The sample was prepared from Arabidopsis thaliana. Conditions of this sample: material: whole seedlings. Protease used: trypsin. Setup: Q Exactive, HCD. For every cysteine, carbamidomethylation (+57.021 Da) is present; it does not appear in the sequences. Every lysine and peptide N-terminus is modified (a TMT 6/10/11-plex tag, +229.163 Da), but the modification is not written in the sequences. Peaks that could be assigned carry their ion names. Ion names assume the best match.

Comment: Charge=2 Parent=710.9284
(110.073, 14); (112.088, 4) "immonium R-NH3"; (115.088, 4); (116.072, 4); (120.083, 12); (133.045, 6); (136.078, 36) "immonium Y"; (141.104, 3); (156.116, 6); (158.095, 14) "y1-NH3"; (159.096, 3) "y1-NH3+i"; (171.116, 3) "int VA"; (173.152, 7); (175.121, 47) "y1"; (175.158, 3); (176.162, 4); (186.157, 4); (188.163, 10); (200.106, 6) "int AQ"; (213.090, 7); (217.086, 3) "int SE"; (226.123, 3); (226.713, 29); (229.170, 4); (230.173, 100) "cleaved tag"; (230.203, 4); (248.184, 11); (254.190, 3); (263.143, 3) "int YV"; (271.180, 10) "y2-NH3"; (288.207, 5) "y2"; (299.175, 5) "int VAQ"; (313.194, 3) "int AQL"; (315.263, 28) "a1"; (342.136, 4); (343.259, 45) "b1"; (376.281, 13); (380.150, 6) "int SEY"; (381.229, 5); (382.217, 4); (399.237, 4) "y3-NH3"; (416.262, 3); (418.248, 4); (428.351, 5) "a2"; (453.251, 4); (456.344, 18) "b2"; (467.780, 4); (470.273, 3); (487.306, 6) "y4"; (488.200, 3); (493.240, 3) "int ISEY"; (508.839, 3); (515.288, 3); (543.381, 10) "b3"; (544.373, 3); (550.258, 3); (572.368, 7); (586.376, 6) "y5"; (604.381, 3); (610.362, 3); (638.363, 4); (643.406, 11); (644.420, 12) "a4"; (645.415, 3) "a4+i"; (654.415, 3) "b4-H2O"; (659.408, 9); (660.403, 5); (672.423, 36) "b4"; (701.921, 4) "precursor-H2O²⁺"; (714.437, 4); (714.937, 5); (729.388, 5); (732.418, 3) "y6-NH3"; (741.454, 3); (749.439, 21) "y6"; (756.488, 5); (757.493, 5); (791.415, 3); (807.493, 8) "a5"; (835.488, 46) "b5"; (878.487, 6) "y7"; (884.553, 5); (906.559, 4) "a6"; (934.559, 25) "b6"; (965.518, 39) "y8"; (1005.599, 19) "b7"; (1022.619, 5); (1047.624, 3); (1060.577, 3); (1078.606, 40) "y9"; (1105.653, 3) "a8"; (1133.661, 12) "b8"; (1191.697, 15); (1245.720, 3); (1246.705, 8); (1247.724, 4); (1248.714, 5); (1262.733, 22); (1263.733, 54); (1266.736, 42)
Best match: LISEYVAQLR
Confidence: 99%
Elemental formula: C62[13C]4H110N15[15N]O18; Calculated monoisotopic mass: 1419.8289 Da; Mass error: +9.4 ppm; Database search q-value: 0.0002; Measured neutral mass: 1419.842 Da